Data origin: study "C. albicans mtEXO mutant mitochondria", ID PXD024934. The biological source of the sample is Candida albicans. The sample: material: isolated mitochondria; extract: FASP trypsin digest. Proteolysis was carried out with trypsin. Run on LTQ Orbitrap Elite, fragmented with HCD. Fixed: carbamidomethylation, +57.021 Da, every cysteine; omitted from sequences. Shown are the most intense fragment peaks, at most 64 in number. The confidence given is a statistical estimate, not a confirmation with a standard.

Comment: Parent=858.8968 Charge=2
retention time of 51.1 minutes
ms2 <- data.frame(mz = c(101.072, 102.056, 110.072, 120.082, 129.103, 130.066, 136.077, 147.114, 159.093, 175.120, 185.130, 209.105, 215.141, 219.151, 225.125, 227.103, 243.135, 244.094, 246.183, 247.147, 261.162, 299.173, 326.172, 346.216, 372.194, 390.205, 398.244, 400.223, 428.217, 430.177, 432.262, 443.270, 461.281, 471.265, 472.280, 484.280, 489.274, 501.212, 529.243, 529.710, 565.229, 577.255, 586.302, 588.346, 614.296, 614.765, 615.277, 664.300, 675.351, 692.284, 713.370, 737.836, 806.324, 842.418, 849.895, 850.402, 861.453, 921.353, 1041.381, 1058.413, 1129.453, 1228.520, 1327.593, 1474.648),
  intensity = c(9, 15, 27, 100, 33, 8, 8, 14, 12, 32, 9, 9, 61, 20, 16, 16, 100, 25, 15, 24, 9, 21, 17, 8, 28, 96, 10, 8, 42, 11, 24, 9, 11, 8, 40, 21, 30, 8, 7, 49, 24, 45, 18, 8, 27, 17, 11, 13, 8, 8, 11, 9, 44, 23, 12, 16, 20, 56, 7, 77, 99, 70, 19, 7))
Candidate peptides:
- ELFVVAHDNDQNCR	0.99
Modified residues: only the fixed ones; Chemical formula: C71H109N23O25S; Error: +6.1 ppm; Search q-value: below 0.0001; Measured neutral mass: 1715.779 Da; Residues whose order the peaks leave open: E1-L2, Q11-C13
Fragment assignments:
120.082	F immonium
243.135	b2
1129.453	y9
390.205	b3
1058.413	y8
1228.520	y10
215.141	a2
921.353	y7
529.710	y8²⁺
577.255	y4
806.324	y6
175.120	y1
489.274	b4
372.194	b3-H2O
110.072	H immonium
244.094	int(DQ)
247.147	int(FV)
565.229	y9²⁺
219.151	int(FV-CO)
1327.593	y11
614.765	y10²⁺
225.125	b2-H2O
850.402	precursor-H2O²⁺ isotope
102.056	a1
664.300	y11²⁺
849.895	precursor-H2O²⁺
461.281	a4
261.162	int(LF)
101.072	Q immonium
209.105	int(AH)
737.836	y12²⁺
346.216	int(FVV)
471.265	b4-H2O
692.284	y5
588.346	b5
1041.381	y8-NH3
1474.648	y12